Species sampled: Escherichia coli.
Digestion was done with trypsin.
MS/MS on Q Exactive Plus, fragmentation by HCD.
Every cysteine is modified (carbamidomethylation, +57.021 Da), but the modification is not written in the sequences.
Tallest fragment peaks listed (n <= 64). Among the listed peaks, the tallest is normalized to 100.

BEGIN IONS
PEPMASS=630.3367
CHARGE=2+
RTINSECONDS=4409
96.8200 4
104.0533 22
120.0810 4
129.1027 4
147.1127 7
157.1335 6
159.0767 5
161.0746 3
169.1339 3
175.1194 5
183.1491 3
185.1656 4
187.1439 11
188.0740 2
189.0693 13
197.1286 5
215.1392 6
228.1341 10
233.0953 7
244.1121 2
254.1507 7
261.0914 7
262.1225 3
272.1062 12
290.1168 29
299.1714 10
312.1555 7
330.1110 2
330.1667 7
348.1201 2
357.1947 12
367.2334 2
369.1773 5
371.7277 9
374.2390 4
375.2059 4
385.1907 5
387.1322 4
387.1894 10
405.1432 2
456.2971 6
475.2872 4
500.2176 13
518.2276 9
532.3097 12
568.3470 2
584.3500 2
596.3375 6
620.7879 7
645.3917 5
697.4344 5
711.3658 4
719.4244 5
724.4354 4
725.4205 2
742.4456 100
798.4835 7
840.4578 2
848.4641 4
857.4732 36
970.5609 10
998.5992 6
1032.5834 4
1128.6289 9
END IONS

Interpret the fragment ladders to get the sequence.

Neutral precursor mass: 1258.659 Da, from m/z 630.3367 at charge 2+.

y ladder as read from the C-terminus, with water plus a proton (19.018) as the base:
y1 147.1127: +128.0949 = K
y3 374.2390: +227.1263 = maybe A + R, or L/I + N, or Q + V; order not shown
y4 475.2872: +101.0482 = T
y5 532.3097: +57.0225 = G
y6 645.3917: +113.0820 = L/I
y7 742.4456: +97.0539 = P
y8 857.4732: +115.0276 = D
y9 970.5609: +113.0877 = L/I
y11 1128.6289: +158.0680 = maybe A + S, or G + T; order not shown
Whole peptide (MH+) minus the last y ion: 131.04 = M

b ladder (N-terminus first), start = proton (1.007):
b2 189.0693: +188.0620 = maybe G + M, or S + T; order not shown
b3 290.1168: +101.0475 = T
b5 518.2276: +228.1108 = maybe D + L/I, or E + V, or M + P; order not shown

The complement of y 1128.6289 lies 57.02 from b 189.0693: G

What the steps support is MGTLDPLGT{227.1263}K; they leave the rest open. L stands for leucine or isoleucine, which have the same mass.

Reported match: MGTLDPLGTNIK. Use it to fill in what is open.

- NI: calculated 227.127, observed 227.1263
Its calculated mass is 1258.659 Da, and the precursor gives 1258.659.

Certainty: 99%
Peak labels: 104.0533: imm(M) | 129.1027: y1-H2O | 147.1127: y1 | 159.0767: int(GT) | 161.0746: a2 | 187.1439: int(TL-CO) | 189.0693: b2 | 197.1286: int(TL-H2O) | 215.1392: int(TL) | 228.1341: int(NI) | 262.1225: a3 | 272.1062: b3-H2O | 290.1168: b3 | 312.1555: int(TLD-H2O) | 330.1667: int(TLD) | 371.7277: y7++ | 374.2390: y3 | 385.1907: b4-H2O | 387.1894: int(GTLD) | 475.2872: y4 | 500.2176: b5-H2O | 518.2276: b5 | 532.3097: y5 | 596.3375: int(PLGTNI) | 645.3917: y6 | 724.4354: y7-H2O | 725.4205: y7-NH3 | 742.4456: y7 | 857.4732: y8 | 970.5609: y9 | 1128.6289: y11